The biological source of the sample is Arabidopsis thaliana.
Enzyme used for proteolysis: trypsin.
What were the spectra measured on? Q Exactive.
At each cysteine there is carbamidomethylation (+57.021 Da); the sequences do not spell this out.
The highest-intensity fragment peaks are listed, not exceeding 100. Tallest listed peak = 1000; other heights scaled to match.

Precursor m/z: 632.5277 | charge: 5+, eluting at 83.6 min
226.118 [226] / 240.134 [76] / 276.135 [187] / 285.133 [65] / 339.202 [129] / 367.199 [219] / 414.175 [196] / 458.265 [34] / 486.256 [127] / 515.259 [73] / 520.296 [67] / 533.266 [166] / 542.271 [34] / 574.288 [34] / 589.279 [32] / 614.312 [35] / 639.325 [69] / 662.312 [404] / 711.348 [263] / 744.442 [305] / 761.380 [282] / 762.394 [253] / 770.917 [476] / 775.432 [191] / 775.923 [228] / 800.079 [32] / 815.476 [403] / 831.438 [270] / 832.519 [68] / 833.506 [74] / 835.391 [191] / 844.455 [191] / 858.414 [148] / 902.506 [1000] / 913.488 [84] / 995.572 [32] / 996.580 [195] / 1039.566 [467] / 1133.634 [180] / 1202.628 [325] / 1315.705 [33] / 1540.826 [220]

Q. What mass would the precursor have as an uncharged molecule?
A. It comes to 3157.602 Da, via (m/z − 1.00728) × 5.

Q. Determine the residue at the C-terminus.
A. R = arginine.

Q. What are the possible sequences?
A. FQKEEVPSLFEHFPQIYHSALSQQLR
Estimated confidence: 99%

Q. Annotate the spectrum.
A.
ion	m/z
internal PQ	226.118
b2	276.135
internal HF	285.133
internal PQI	339.202
internal FEH	414.175
internal KEEV	486.256
b4-H2O	515.259
y9 2+	520.296
b4	533.266
internal QIYH	542.271
internal PSLFE	574.288
internal PQIYH	639.325
b5	662.312
internal PSLFEH	711.348
y6	744.442
b6	761.380
y13-NH3 2+	762.394
y13 2+	770.917
y20 3+	800.079
y7	815.476
y14 2+	844.455
b14 2+	858.414
y8	902.506
y9	1039.566
y10	1202.628
y11	1315.705
y13	1540.826